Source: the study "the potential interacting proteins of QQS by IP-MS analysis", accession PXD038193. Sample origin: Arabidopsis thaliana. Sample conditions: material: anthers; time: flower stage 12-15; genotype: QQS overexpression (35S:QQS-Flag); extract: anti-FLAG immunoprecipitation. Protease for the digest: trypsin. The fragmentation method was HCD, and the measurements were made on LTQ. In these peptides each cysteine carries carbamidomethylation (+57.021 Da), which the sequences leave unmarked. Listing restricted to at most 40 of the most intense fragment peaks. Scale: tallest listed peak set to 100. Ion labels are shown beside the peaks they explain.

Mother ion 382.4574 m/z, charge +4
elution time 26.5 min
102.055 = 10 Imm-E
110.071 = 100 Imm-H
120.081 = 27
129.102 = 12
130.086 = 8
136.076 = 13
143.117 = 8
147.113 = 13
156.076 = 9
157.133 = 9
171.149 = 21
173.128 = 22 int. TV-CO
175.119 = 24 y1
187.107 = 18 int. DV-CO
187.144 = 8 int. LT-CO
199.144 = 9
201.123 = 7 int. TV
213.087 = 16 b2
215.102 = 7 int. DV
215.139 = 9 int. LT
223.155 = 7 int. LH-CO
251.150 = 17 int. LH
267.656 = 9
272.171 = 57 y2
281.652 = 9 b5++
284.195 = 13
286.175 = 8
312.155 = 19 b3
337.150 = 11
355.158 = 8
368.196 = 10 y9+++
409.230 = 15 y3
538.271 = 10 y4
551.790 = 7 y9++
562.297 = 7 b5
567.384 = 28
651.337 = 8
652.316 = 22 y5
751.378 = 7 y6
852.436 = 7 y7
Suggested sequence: PDVLHLTVNEHPR
Confidence: secure
Competing matches: none close
Mods: none
Elemental formula: C67H107N21O20
Mass error: +0.2 ppm
Share of listed intensity explained: 66%
Residues whose order the peaks leave open: P1-D2